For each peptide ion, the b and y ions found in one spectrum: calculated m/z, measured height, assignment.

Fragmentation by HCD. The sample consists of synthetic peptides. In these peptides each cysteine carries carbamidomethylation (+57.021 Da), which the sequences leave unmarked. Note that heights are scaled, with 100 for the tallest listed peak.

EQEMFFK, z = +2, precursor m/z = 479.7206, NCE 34
147.113 77 y1
258.108 4 b2
294.181 100 y2
387.151 2 b3
441.250 65 y3
572.290 32 y4
701.333 41 y5

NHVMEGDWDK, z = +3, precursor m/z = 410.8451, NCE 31
147.113 48 y1
224.613 1 y3^2+
241.613 2 b4^2+
252.109 59 b2
262.140 31 y2
282.127 4 y4^2+
310.637 1 y5^2+
351.178 100 b3
448.219 37 y3
482.218 25 b4
558.743 1 y9^2+
563.246 13 y4
611.261 7 b5
620.267 50 y5
668.282 3 b6
749.310 13 y6
783.309 1 b7

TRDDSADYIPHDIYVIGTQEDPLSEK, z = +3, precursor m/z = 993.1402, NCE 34
147.113 9 y1
276.155 3 y2
363.187 18 y3
373.183 2 b3
381.157 1 b7^2+
409.201 2 y7^2+
462.688 4 b8^2+
476.271 3 y4
488.210 10 b4
519.230 2 b9^2+
567.757 1 b10^2+
573.324 67 y5
636.286 6 b11^2+
646.279 2 b6
688.351 7 y6
693.800 46 b12^2+
750.342 24 b13^2+
761.306 44 b7
817.394 5 y7
831.873 19 b14^2+
881.408 9 b15^2+
924.369 44 b8
937.950 2 b16^2+
945.452 3 y8
966.460 3 b17^2+
1037.453 100 b9
1046.500 6 y9
1103.521 27 y10
1134.506 2 b10
1216.606 17 y11
1271.565 2 b11
1315.674 8 y12
1351.633 1 b24^2+
1386.592 3 b12
1478.737 8 y13
1591.821 2 y14
1706.848 3 y15

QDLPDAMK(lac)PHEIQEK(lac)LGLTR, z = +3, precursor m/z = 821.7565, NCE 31
175.119 24 y1
244.093 100 b2
276.167 6 y2
357.177 54 b3
389.251 3 y3
446.272 18 y4
454.230 2 b4
559.356 17 y5
569.257 1 b5
640.294 4 b6
698.383 18 y11^2+
724.348 2 b12^2+
746.910 46 y12^2+
759.472 8 y6
788.377 1 b13^2+
846.968 16 y13^2+
888.515 9 y7
912.488 9 y14^2+
948.006 26 y15^2+
971.450 3 b8
1005.520 20 y16^2+
1016.573 45 y8
1054.046 75 y17^2+
1094.551 1 b18^2+
1110.588 9 y18^2+
1129.658 23 y9
1168.102 1 y19^2+
1258.700 13 y10
1395.759 3 y11
1492.812 53 y12
1692.928 4 y13
1823.968 1 y14

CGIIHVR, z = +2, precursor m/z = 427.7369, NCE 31
175.119 53 y1
218.059 75 b2
262.669 16 y4^2+
274.187 28 y2
319.211 5 y5^2+
331.143 64 b3
347.722 12 y6^2+
411.246 79 y3
444.228 2 b4
524.330 100 y4
581.286 8 b5
637.414 33 y5
680.355 3 b6
694.436 44 y6

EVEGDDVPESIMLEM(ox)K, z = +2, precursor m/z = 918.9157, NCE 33
147.113 20 y1
229.118 20 b2
423.191 7 y3
645.236 11 b6
667.315 17 y5
780.399 9 y6
1093.527 100 y9
1192.595 9 y10
1479.671 9 y13

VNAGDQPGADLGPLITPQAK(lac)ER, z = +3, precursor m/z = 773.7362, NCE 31
175.119 57 y1
214.119 7 b2
285.156 7 b3
288.161 1 y4^2+
304.162 6 y2
400.717 45 y6^2+
451.241 16 y7^2+
457.204 5 b5
504.278 4 y3
564.325 4 y9^2+
575.315 18 y4
585.263 27 b6
682.315 5 b7
703.373 18 y5
800.426 100 y6
867.973 10 y16^2+
901.474 64 y7
925.401 5 b10
989.516 2 y18^2+
1014.558 29 y8
1038.485 2 b11
1073.045 1 b21^2+
1095.506 21 b12
1110.566 1 y21^2+
1127.642 7 y9
1224.695 10 y10
1281.716 10 y11
1305.643 1 b14
1418.727 1 b15
1519.775 1 b16

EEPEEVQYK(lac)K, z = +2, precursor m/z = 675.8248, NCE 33
147.113 75 y1
259.092 100 b2
347.229 19 y2
356.145 23 b3
510.292 14 y3
546.782 35 y8^2+
638.351 8 y4
737.419 14 y5
866.462 22 y6
995.504 11 y7
1004.421 74 b8

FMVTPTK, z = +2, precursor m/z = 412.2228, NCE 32
147.113 18 y1
248.160 9 y2
279.116 24 b2
345.213 100 y3
378.185 2 b3
446.261 28 y4
479.232 2 b4
545.329 69 y5
676.370 32 y6

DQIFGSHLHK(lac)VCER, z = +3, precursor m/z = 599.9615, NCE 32
175.119 17 y1
244.093 100 b2
304.162 3 y2
357.177 17 b3
393.182 1 b7^2+
464.192 1 y3
504.245 3 b4
575.793 4 y8^2+
619.309 9 y9^2+
647.820 7 y10^2+
667.846 1 b11^2+
747.862 1 b12^2+
777.896 1 y12^2+
841.925 1 y13^2+
898.442 10 b8
1013.520 1 y7

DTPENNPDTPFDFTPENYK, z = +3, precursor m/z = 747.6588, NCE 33
147.113 19 y1
217.082 16 b2
310.176 10 y2
314.135 18 b3
325.661 16 y5^2+
424.219 17 y3
629.293 19 y10^2+
650.314 100 y5
671.263 9 b6
751.362 30 y6
768.316 10 b7
898.430 38 y7
1013.457 40 y8
1160.526 9 y9
1257.579 26 y10

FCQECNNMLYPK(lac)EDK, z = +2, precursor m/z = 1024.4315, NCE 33
147.113 4 y1
262.140 9 y2
391.182 7 y3
591.298 9 y4
605.295 10 y9^2+
688.351 100 y5
851.415 25 y6
964.499 9 y7
1095.539 5 y8
1209.582 3 y9
1323.625 3 y10

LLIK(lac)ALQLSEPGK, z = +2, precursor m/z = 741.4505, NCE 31
147.113 34 y1
204.134 17 y2
227.175 85 b2
301.187 100 y3
315.676 1 y6^2+
340.259 5 b3
430.230 5 y4
517.262 21 y5
540.376 13 b4
571.824 3 y10^2+
611.413 6 b5
628.366 6 y11^2+
630.346 21 y6
724.497 4 b6
758.404 11 y7
852.555 5 b7
871.488 36 y8
942.525 65 y9
1142.642 28 y10
1255.726 5 y11